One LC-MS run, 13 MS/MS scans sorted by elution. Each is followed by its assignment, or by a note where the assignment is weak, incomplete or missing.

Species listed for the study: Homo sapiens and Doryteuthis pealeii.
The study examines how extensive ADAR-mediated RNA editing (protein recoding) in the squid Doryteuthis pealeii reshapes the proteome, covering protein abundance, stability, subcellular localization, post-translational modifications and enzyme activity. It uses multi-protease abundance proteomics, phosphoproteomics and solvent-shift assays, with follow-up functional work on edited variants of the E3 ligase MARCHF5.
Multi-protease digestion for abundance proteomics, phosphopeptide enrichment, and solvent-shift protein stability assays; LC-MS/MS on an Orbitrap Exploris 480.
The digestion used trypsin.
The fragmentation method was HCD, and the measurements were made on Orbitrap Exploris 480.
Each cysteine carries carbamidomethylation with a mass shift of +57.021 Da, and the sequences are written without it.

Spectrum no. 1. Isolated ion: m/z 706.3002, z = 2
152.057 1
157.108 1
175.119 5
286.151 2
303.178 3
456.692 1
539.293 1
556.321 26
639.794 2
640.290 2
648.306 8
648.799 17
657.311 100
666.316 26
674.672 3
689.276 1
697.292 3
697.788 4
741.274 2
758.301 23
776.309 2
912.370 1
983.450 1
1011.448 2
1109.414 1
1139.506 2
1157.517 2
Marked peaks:
mz,ion
657.311,parent-H3PO4^2+
556.321,y5
758.301,b7-H3PO4
175.119,y1
697.788,parent-NH3^2+
303.178,y2
697.292,parent-H2O^2+
286.151,y2-NH3
1011.448,b10-H3PO4
1157.517,y11-H3PO4
1139.506,b11-H3PO4
539.293,y5-NH3
689.276,b6
157.108,y1-H2O
912.370,b9-H3PO4
1109.414,b10
456.692,b9-H3PO4^2+
Top hit: RCNNSGS(ph)PGVQR [very high, 98%]
Error: +2.5 ppm
Explained intensity: 74%

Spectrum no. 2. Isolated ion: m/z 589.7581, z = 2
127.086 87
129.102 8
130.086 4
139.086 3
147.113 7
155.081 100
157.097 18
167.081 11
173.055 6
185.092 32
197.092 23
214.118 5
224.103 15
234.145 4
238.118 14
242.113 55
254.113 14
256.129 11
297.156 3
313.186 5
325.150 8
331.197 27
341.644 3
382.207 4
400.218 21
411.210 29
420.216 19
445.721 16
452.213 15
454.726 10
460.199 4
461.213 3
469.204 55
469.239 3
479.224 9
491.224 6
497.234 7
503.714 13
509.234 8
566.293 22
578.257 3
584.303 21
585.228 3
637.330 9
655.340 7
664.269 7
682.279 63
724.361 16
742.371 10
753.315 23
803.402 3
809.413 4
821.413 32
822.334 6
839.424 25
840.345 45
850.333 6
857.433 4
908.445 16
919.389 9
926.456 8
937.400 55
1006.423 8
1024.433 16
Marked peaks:
mz,ion
155.081,b2
127.086,a2
682.279,y6
937.400,y9
469.204,y9^2+
242.113,b3
840.345,y8
185.092,internal-PS
331.197,y3
839.424,y9-H3PO4
753.315,y7
584.303,y6-H3PO4
400.218,y4-H3PO4
420.216,y9-H3PO4^2+
157.097,internal-PS-CO
1024.433,y10
224.103,b3-H2O
238.118,internal-PSA-H2O
503.714,y10-H2O^2+
256.129,internal-PSA
167.081,internal-PS-H2O
742.371,y8-H3PO4
919.389,y9-H2O
479.224,b6-H2O
926.456,y10-H3PO4
1006.423,y10-H2O
129.102,y1-H2O
655.340,y7-H3PO4
497.234,b6
147.113,y1
664.269,y6-H2O
822.334,y8-H2O
214.118,a3
313.186,y3-H2O
234.145,y2
130.086,y1-NH3
460.199,y9-H2O^2+
585.228,y5
341.644,y6^2+
469.239,a6
Top hit: GPSPSAPSS(ph)PSK [high, 95%]
Error: +0.0 ppm
Explained intensity: 76%

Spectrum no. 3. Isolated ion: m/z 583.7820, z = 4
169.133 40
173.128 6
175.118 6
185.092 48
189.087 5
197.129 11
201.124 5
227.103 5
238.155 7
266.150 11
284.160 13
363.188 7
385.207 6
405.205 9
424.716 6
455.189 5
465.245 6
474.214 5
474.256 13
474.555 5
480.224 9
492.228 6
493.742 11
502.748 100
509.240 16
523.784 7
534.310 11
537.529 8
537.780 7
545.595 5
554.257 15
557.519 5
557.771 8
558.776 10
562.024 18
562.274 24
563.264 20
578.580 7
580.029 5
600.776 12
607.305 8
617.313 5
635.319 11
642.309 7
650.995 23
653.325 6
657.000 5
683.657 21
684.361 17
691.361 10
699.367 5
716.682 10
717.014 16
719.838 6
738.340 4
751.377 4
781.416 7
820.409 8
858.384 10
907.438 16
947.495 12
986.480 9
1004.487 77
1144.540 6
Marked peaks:
mz,ion
502.748,y9^2+
1004.487,y9
185.092,b2
169.133,internal-PV-CO
562.274,y20^4+ M+1
683.657,y18^3+
563.264,y5
562.024,y20^4+
907.438,y8
717.014,y19^3+ M+1
474.256,b9-H2O^2+
284.160,b3
947.495,b9-H2O
635.319,y12-H3PO4^2+
197.129,internal-PV
493.742,y9-H2O^2+
266.150,b3-H2O
691.361,y6
716.682,y19^3+
986.480,y9-H2O
820.409,y7
363.188,y3
642.309,internal-PSEKAE
173.128,internal-VT-CO
492.228,y4
385.207,b4
699.367,y13-H3PO4^2+
201.124,internal-VT
189.087,internal-TS
455.189,internal-TSEH
474.214,y4-H2O
738.340,b7
Top hit: SPVTSEHVKS(ph)PVPSEKAESEK [very high, 99%]
Error: -0.3 ppm
Explained intensity: 68%

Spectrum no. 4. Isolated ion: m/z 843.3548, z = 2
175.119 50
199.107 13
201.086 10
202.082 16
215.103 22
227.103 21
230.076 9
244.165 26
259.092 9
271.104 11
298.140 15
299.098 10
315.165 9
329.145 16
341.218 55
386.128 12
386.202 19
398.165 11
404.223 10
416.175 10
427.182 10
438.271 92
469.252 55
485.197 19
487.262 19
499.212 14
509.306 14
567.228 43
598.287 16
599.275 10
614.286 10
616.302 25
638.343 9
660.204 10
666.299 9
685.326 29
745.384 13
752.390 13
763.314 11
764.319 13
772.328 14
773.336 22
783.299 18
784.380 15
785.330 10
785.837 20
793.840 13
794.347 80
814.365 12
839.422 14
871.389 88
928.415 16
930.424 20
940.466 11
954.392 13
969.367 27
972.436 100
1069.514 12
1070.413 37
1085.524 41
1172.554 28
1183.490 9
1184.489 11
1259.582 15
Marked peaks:
mz,ion
972.436,b10-H2O
871.389,y8-H3PO4
469.252,y4-H3PO4
175.119,y1
567.228,y4
1085.524,y10-H3PO4
1070.413,y9
685.326,y6-H3PO4
1172.554,y11-H3PO4
969.367,y8
215.103,b2
227.103,internal-EP
783.299,y6
329.145,b3
598.287,b6-H2O
202.082,internal-NS
1259.582,y12-H3PO4
199.107,internal-EP-CO
814.365,y7-H3PO4
1184.489,y10 M+1
398.165,b4-H2O
416.175,b4
1183.490,y10
230.076,internal-DN
Top hit: VDNSSLTGESEPQS(ph)R [high, 95%]
Error: +0.5 ppm
Explained intensity: 49%

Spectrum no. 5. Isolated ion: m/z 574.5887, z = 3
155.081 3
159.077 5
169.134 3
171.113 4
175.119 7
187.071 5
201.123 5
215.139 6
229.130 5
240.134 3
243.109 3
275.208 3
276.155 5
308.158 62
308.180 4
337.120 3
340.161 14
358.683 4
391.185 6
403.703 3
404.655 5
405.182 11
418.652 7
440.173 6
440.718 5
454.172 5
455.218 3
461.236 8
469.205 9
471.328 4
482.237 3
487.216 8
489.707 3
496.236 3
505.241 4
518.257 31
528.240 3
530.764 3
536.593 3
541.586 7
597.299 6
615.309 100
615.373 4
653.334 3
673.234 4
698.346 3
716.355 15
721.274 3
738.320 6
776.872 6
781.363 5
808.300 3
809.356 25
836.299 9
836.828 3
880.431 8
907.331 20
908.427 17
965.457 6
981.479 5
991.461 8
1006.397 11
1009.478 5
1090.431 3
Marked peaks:
mz,ion
615.309,y6
308.158,y6^2+
518.257,y5
809.356,b7-H3PO4
907.331,b7
908.427,b8-H3PO4
716.355,y7
340.161,internal-PGGQ
1006.397,b8
405.182,b7-H3PO4^2+
469.205,internal-PGGQE
836.299,b6
461.236,y4
418.652,b6^2+
738.320,b6-H3PO4
597.299,y6-H2O
776.872,y14-H3PO4^2+
201.123,internal-VT
159.077,a2
187.071,b2
1009.478,b9-H3PO4
276.155,y2
454.172,b7^2+
673.234,b5
358.683,y7^2+
505.241,b9-H3PO4^2+
171.113,internal-AV
155.081,internal-PG
337.120,b5^2+
698.346,y7-H2O
808.300,a6
1090.431,b9-NH3
243.109,internal-GGQ
Top hit: ADS(ph)YRYAVTPGGQEK [very high, 99%]
Error: -0.9 ppm
Explained intensity: 75%

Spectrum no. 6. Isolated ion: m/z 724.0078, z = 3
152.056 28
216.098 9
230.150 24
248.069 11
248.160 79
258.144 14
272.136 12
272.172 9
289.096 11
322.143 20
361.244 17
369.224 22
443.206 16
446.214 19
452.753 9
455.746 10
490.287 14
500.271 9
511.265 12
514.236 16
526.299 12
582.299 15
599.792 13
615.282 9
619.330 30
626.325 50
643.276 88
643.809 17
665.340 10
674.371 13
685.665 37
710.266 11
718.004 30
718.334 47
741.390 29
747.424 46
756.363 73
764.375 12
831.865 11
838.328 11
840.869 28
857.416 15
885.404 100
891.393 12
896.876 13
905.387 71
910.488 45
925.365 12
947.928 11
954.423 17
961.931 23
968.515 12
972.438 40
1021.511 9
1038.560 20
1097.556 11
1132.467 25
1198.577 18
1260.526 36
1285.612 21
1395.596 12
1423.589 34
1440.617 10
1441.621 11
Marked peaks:
mz,ion
885.404,b7
643.276,b5
248.160,y2
756.363,b6
905.387,b14^2+
718.334,parent-NH3^3+
747.424,y6
910.488,y7
972.438,b8
685.665,y16^3+
1260.526,b10
1423.589,b11
718.004,parent-H2O^3+
619.330,y5
840.869,b13^2+
1132.467,b9
230.150,y2-H2O
961.931,b15^2+
1285.612,y10
322.143,b5^2+
1198.577,y9
361.244,y3
954.423,b8-H2O
443.206,b7^2+
514.236,b4
857.416,a7
490.287,y4
258.144,internal-KE
896.876,b14-NH3^2+
599.792,y9^2+
1395.596,a11
511.265,y8-NH3^2+
764.375,y12^2+
272.136,b2
289.096,internal-CQ
248.069,internal-SC
831.865,b13-H2O^2+
455.746,y7^2+
500.271,internal-KEEI
1021.511,y8-NH3
615.282,a5
Top hit: DRQNELESCQYKEEITK [very high, 98%]
Error: +0.3 ppm
Explained intensity: 76%

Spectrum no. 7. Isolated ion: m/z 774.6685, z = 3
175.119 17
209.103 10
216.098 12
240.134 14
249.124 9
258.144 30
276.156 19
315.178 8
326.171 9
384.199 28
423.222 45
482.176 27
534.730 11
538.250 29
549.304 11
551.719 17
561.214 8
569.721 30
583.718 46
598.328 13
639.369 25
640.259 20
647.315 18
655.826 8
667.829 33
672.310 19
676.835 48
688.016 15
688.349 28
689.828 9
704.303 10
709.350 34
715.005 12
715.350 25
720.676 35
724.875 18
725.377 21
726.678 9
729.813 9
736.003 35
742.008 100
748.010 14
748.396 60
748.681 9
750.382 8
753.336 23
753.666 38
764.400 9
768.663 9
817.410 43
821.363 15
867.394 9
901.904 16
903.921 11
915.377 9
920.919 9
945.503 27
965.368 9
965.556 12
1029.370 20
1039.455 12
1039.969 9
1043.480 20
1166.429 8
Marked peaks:
mz,ion
742.008,parent-H3PO4^3+
583.718,b10^2+
423.222,y3
817.410,y7-H3PO4
753.666,parent-CH4SO^3+ M+1
258.144,y2-H2O
538.250,y4
384.199,b4-H3PO4
945.503,y8-H3PO4
482.176,b4
753.336,parent-CH4SO^3+
1043.480,y8
640.259,b11^2+
1029.370,b9
276.156,y2
647.315,y10^2+
598.328,y10-H3PO4^2+
1039.455,b18-H3PO4^2+
534.730,b10-H3PO4^2+
704.303,b12^2+
915.377,y7
768.663,parent-H2O^3+
965.368,b9-CH4SO
920.919,y15^2+
326.171,y5^2+
1166.429,b10
561.214,b5-H2O
315.178,b3
Top hit: SARS(ph)PM(ox)TSDHIKS(ph)PIDFEK [high, 95%]
Error: +1.6 ppm
Explained intensity: 49%

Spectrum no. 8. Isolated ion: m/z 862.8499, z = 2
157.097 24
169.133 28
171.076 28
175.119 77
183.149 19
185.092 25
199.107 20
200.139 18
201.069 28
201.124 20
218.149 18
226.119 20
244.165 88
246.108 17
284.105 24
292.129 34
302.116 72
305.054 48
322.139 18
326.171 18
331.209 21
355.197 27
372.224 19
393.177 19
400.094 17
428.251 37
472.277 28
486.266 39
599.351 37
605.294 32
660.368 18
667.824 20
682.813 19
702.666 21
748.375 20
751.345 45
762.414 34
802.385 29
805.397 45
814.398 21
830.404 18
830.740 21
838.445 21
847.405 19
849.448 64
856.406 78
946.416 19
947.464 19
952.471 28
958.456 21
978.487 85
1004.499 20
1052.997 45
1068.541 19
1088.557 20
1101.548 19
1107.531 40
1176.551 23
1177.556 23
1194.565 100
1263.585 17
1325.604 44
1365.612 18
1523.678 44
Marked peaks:
mz,ion
1194.565,y10
244.165,y2
978.487,y8
302.116,b3-H3PO4
849.448,y7
1325.604,y11
1107.531,y9
486.266,y4
599.351,y5
762.414,y6
201.069,b2-H3PO4
355.197,y3-NH3
1177.556,y10-H2O M+1
1176.551,y10-H2O
372.224,y3
400.094,b3
Top hit: MS(ph)TMSEESYLNQPK [very high, 98%]
Error: +1.0 ppm
Explained intensity: 37%

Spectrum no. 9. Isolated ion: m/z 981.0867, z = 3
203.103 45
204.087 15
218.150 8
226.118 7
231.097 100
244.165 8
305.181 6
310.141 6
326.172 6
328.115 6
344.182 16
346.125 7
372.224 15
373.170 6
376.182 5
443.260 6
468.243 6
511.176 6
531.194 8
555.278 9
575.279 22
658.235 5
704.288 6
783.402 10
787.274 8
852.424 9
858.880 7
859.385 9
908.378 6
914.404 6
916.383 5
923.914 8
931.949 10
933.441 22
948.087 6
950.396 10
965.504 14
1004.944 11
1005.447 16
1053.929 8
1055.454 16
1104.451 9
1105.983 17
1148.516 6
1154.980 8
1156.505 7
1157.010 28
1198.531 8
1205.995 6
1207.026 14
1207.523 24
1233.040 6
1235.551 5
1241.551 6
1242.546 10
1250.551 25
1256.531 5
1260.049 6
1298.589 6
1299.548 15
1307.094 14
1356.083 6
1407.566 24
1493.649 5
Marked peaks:
mz,ion
231.097,b2
203.103,a2
1250.551,y24-H3PO4^2+
1207.523,y23-H3PO4^2+ M+1
1105.983,y21-H3PO4^2+
1055.454,y20-H3PO4^2+
344.182,b3
1005.447,y19-H3PO4^2+ M+1
1299.548,y24^2+
1207.026,y23-H3PO4^2+
1307.094,y25-H3PO4^2+
1004.944,y19-H3PO4^2+
859.385,y17-H3PO4^2+ M+1
555.278,y5
1104.451,y20^2+
1154.980,y21^2+
1053.929,y19^2+
218.150,y2
1156.505,y22-H3PO4^2+
858.880,y17-H3PO4^2+
468.243,y4
326.172,b3-H2O
305.181,y3
1356.083,y25^2+
Top hit: TEISTTTTYEGESRPSSGMS(ph)GFSYSAK [low, 40%] or TEISTTTTYEGESRPSS(ph)GMSGFSYSAK [very low, 20%] or TEISTTTTYEGESRPS(ph)SGMSGFSYSAK [very low, 20%] or TEISTTTTYEGES(ph)RPSSGMSGFSYSAK [very low, 15%]

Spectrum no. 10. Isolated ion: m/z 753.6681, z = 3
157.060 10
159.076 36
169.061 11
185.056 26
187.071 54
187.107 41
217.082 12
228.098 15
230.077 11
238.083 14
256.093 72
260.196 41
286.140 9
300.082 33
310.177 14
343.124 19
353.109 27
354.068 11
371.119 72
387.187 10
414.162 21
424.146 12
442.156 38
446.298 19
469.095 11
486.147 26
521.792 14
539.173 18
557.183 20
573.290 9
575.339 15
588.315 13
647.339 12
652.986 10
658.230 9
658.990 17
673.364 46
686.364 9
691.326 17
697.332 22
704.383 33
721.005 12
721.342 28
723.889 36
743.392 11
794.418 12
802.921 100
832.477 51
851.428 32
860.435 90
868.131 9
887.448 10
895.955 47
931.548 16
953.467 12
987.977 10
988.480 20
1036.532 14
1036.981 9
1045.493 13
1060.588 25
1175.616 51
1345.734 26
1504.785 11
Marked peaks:
mz,ion
802.921,y15^2+
860.435,y16^2+
256.093,b3-H3PO4
371.119,b4-H3PO4
187.071,b2
1175.616,y10
832.477,y7
895.955,y17^2+
673.364,y12^2+
260.196,y2
187.107,internal-SV
442.156,b5-H3PO4
723.889,y13^2+
159.076,a2
704.383,y6
851.428,y16-H2O^2+
721.342,parent-H3PO4^3+ M+1
1060.588,y9
988.480,y19-H3PO4^2+ M+1
557.183,b6-H3PO4
446.298,y4
931.548,y8
575.339,y5
521.792,y9-H2O^2+
1045.493,y20-H3PO4^2+
588.315,y10^2+
953.467,y18^2+
217.082,internal-DT
721.005,parent-H3PO4^3+
354.068,b3
743.392,y14-H2O^2+
469.095,b4
169.061,b2-H2O
387.187,internal-KEE
887.448,y17-NH3^2+
987.977,y19-H3PO4^2+
286.140,internal-GLD
658.230,b7-H3PO4
Top hit: ADS(ph)DADTGTGLDEVKEESVLK [very high, 99%]
Error: -0.6 ppm
Explained intensity: 73%

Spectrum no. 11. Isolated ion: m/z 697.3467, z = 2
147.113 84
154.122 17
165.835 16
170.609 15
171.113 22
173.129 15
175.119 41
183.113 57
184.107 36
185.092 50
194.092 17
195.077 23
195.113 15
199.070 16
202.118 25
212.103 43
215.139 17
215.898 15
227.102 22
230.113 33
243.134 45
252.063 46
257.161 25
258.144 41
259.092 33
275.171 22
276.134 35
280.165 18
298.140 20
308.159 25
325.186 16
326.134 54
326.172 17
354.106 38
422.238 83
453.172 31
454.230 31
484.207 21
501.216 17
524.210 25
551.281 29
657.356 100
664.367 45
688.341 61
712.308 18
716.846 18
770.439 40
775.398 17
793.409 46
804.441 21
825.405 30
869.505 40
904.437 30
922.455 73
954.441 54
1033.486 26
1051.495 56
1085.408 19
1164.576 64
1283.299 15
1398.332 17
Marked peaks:
mz,ion
147.113,y1
422.238,y3
922.455,y7
1164.576,y9
688.341,parent-H2O^2+
1051.495,y8
954.441,b8-H2O
793.409,y6
243.134,internal-LE
664.367,y5
212.103,b2-H2O
258.144,y2-NH3
276.134,internal-FQ
230.113,b2
259.092,internal-EE
454.230,b4-H2O
825.405,b7-H2O
904.437,y7-H2O
551.281,y4
1033.486,y8-H2O
202.118,a2
257.161,y2-H2O
275.171,y2
712.308,b6-H2O
775.398,y6-H2O
326.172,b3-NH3
501.216,internal-LEEE
215.139,internal-TL
325.186,b3-H2O
Top hit: QTLEEELEFQK [very high, 99%]
Error: +1.1 ppm
Explained intensity: 55%

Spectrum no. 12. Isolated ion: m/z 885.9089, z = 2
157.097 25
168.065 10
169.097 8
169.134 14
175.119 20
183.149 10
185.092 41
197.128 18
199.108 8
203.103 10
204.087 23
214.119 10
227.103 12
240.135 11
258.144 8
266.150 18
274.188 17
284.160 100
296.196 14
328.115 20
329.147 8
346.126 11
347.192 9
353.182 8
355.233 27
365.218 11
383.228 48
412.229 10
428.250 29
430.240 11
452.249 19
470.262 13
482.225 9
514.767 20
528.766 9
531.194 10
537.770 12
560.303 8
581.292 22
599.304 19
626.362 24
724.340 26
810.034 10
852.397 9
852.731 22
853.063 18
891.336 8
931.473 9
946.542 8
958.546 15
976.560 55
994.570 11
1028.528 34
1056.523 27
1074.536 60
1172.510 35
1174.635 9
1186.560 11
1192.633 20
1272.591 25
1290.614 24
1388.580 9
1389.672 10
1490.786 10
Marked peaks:
mz,ion
284.160,b3
1074.536,y10-H3PO4
383.228,b4
185.092,b2
1172.510,y10
355.233,a4
724.340,y6
157.097,a2
626.362,y6-H3PO4
1290.614,y12-H3PO4
581.292,b6-H2O
175.119,y1
599.304,b6
452.249,b5-H2O
197.128,internal-PV
266.150,b3-H2O
274.188,y2
296.196,internal-PVV
169.134,internal-PV-CO
470.262,b5
227.103,internal-EP
537.770,y10-H3PO4^2+
365.218,b4-H2O
430.240,y4-H3PO4
1389.672,y13-H3PO4
1388.580,y12
199.108,internal-EP-CO
891.336,y7
169.097,internal-PA
Top hit: SPVVSEPAIS(ph)PVSS(ph)VR [moderate, 70%] or SPVVSEPAIS(ph)PVS(ph)SVR [very low, 30%]

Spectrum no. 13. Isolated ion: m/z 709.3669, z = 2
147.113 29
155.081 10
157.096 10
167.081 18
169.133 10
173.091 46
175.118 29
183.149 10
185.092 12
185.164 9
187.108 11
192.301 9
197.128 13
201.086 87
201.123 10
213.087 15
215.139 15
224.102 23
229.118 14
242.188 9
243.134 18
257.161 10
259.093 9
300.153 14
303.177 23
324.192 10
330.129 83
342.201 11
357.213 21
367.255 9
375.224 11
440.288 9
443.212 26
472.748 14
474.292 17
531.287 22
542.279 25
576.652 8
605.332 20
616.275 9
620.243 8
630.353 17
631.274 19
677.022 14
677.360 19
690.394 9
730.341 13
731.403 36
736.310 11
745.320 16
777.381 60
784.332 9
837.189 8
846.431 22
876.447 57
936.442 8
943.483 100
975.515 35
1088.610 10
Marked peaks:
mz,ion
201.086,b2
330.129,b3
777.381,y7
876.447,y8
173.091,a2
975.515,y9
147.113,y1
443.212,b4
542.279,b5
357.213,y3-H2O
605.332,y5
243.134,internal-EL
474.292,y4
215.139,internal-EL-CO
229.118,internal-VE
342.201,internal-ELV
375.224,y3
1088.610,y10
201.123,internal-VE-CO
157.096,internal-VG
324.192,internal-ELV-H2O
259.093,internal-EE
Top hit: AEELVVGDMVEVK [very high, 99%]
Error: +1.6 ppm
Explained intensity: 51%